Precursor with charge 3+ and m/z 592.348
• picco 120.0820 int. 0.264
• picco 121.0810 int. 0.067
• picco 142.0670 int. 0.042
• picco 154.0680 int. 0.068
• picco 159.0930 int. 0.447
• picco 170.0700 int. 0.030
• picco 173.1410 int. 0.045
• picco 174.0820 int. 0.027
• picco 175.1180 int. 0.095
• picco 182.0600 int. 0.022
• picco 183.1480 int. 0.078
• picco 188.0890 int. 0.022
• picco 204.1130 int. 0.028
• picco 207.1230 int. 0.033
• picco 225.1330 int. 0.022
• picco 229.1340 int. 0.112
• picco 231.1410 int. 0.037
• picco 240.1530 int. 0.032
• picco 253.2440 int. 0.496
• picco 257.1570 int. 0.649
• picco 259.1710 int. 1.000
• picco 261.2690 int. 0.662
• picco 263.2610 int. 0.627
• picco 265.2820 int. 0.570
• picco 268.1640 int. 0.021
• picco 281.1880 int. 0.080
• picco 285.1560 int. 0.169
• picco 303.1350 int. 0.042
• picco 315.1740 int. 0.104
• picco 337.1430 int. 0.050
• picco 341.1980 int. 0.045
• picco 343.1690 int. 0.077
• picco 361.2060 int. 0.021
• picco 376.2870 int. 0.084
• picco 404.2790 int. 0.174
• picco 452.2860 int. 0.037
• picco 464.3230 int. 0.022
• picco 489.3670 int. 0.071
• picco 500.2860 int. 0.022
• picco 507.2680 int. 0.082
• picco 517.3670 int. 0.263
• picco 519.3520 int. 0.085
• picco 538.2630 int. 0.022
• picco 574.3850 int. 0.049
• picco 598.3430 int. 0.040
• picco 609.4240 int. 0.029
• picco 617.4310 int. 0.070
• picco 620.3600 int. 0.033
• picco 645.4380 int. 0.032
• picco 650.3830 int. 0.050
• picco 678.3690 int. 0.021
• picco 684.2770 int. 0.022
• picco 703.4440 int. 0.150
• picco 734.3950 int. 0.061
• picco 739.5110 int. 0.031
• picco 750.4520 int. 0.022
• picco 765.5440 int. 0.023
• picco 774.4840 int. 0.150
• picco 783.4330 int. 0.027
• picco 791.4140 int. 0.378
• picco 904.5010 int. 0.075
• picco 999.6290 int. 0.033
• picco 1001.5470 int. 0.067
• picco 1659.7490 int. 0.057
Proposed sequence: (tmtpro)-VIWAPLGGGIFGQR
Probability: 0.99
Next best: none found
Chemical formula: C78[13C]7H132N20[15N]2O19
Calculated monoisotopic mass: 1774.0215 Da
Backbone bonds with an ion: 10 of 13
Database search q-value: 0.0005
Precursor neutral mass: 1774.022 Da
Annotated peaks: 159.0930 is imm W | 791.4140 is y8 | 120.0820 is imm F | 517.3670 is b2 | 404.2790 is b1 | 285.1560 is int. LGGG | 703.4440 is b3 | 774.4840 is b4 | 175.1180 is y1 | 376.2870 is a1 | 507.2680 is y4 | 343.1690 is y3-NH3 | 904.5010 is y9 | 489.3670 is a2 | 1001.5470 is y10 | 734.3950 is y7 | 620.3600 is y5 | 268.1640 is int. PLG

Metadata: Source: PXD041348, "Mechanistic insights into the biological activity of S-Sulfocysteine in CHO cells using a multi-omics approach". This sample is of Cricetulus griseus origin. Conditions of this sample: run type: fraction series; strain: CHO-K1 GS; material: cells; extract: tryptic peptides, high pH reversed-phase fraction; fraction: fraction 4. Protease: trypsin. Spectrometer: timsTOF Pro.